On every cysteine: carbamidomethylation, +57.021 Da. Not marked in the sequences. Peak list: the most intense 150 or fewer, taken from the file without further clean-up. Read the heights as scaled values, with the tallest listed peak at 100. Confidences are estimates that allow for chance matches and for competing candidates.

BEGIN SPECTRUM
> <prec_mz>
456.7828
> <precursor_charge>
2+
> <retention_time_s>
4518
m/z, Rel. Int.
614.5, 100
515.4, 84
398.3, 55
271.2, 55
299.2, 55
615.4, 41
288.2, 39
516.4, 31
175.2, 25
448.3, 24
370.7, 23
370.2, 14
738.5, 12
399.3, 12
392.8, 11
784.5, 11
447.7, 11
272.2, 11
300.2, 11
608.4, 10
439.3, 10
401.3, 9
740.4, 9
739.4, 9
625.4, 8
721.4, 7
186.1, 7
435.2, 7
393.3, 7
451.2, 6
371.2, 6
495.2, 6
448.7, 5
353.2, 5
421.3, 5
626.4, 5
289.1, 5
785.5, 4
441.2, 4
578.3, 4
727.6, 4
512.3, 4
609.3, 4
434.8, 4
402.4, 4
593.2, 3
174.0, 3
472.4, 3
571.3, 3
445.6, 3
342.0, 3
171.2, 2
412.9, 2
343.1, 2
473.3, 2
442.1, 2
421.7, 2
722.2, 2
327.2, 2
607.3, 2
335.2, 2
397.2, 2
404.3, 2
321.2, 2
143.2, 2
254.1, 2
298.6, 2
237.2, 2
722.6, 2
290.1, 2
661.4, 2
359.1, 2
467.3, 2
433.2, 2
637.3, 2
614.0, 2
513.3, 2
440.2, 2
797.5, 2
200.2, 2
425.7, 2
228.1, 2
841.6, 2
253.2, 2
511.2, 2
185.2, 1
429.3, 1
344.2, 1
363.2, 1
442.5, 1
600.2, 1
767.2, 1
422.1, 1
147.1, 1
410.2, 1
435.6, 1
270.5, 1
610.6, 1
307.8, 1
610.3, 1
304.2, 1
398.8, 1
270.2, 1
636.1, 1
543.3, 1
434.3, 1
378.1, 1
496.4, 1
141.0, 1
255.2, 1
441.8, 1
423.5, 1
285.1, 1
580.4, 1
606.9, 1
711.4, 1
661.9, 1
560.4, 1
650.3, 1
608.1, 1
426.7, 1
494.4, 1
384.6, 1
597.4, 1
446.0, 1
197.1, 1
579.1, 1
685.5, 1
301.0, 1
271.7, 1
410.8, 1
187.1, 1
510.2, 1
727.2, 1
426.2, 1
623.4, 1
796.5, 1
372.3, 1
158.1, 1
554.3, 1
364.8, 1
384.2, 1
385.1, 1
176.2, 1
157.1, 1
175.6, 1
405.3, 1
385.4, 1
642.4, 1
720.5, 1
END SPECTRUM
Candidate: AGGLVNLIR (firm, 99%)
Chemical formula: C40H73N13O11; Monoisotopic mass: 911.5553 Da; Bonds covered: 8 of 8; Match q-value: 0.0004; Source protein: Glycosyltransferase subfamily 4-like N-terminal domain-containing protein (AB1Y20_021384, A0AB34JIJ2); Location: 385-393; Species: Prymnesium parvum; Order not fixed by the main ion series: none
Interpreted peaks:
175.2 y1
288.2 y2
401.3 y3
515.4 y4
614.5 y5
727.6 y6
784.5 y7
392.8 y7²⁺
421.3 y8²⁺
186.1 b3
299.2 b4
398.3 b5
512.3 b6
625.4 b7
738.5 b8
495.2 b6-NH3
607.3 b7-H2O
608.4 b7-NH3
721.4 b8-NH3
271.2 y2-NH3 or a4
447.7 precursor-H2O²⁺
496.4 b6-NH3 isotope
513.3 b6 isotope
516.4 y4 isotope
609.3 b7-NH3 isotope
615.4 y5 isotope
722.2 b8-NH3 isotope
785.5 y7 isotope

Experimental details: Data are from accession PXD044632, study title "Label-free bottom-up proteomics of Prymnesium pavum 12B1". Organism of origin: Prymnesium parvum. Digested with trypsin. Acquisition details: instrument Orbitrap Fusion, fragmentation CID. Fragment masses are of low resolution, good to about 0.5 m/z.